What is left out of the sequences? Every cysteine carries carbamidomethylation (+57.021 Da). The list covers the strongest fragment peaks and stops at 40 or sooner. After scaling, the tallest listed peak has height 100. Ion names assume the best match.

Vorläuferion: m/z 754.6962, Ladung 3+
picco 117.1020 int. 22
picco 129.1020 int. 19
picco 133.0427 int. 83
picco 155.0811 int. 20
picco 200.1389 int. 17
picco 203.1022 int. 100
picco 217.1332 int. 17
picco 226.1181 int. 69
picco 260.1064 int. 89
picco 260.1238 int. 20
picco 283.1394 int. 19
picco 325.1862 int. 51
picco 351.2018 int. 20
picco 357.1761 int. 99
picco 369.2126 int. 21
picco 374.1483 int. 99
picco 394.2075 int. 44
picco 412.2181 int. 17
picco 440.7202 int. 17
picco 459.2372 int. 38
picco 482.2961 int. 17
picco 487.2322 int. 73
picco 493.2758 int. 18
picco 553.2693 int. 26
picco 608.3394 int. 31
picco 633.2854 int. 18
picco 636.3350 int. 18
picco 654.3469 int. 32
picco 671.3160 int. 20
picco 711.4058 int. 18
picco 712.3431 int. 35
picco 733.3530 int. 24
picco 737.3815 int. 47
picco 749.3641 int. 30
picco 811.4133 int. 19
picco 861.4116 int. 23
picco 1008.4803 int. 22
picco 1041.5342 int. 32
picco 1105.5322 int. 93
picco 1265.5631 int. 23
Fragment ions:
ion	m/z
y2	203.1022
y3	260.1238
y4	357.1761
y7	733.3530
y8	861.4116
y9	1008.4803
y10	1105.5322
y10 2+	553.2693
y11	1265.5631
y11 2+	633.2854
b2	260.1064
b3	374.1483
b4	487.2322
b6	712.3431
b7	811.4133
y10-CH4SO	1041.5342
a4	459.2372
internal-PG	155.0811
internal-PQ	226.1181
internal-NIP	325.1862
internal-PQVS	412.2181
internal-PQVSVC	671.3160
internal-PFQKTM(ox)	749.3641
imm(C(cam))	133.0427
Peptide call: VCNIPQVSVCPFQKTM(ox)PGPS (99%)
PTMs: oxidation on M16
Calculated mass: 2261.0643 Da
Explained intensity: 75%
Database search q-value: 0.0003
Observed mass: 2261.067 Da
Stretches of unproven order: V1-C2, P5-Q6, S8-V9, K14-M16, P19-S20

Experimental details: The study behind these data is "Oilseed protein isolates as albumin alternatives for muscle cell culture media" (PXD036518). Sample details: organism: Brassica napus; material: rapeseed protein isolate; extract: alkaline extraction, acid precipitation, soluble at pH 7.2, ultrafiltration 3 kDa. The proteins had been digested by trypsin. Spectra were acquired by HCD fragmentation; the instrument was Orbitrap Exploris 480.